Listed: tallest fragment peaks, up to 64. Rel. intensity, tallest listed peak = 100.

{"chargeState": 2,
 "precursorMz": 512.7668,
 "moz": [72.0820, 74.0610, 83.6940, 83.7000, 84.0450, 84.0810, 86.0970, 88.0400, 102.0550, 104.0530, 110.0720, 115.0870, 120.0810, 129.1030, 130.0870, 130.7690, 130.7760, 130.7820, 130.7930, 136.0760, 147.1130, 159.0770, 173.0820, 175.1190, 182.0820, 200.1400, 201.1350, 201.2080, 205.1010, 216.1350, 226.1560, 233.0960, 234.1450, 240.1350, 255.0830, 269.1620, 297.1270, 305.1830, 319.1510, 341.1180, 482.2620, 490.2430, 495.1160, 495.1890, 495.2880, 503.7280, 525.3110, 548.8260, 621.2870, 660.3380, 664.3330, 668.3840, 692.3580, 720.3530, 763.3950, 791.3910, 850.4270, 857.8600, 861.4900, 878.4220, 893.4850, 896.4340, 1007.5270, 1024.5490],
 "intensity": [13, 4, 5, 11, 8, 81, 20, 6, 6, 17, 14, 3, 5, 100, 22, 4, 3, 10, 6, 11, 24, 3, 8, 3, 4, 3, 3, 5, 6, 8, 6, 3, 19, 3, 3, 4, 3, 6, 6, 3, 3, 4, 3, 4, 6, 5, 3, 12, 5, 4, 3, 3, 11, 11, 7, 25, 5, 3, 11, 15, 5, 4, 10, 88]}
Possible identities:
1. MTTRMVASK 99%
Mods: none
Formula: C41H77N13O13S2
Bond coverage: 7 of 8
Residues the ladder does not order: T3-R4
Peak assignments: 72.0820 imm V | 74.0610 imm T | 84.0810 imm K-NH3 | 104.0530 imm M | 129.1030 y1-H2O | 130.0870 y1-NH3 | 147.1130 y1 | 205.1010 a2 | 216.1350 y2-H2O | 233.0960 b2 | 234.1450 y2 | 305.1830 y3 | 490.2430 b4 | 621.2870 b5 | 692.3580 a6 | 720.3530 b6 | 763.3950 a7 | 791.3910 b7 | 850.4270 a8 | 878.4220 b8 | 893.4850 y8

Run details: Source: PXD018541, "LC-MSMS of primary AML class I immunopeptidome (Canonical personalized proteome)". Material from Homo sapiens was analysed. The sample: material: leukemic blasts; clinical group: acute myeloid leukemia; extract: MHC class I peptides. No protease step here; the peptides were measured undigested. Mass spectrometer: Q Exactive HF.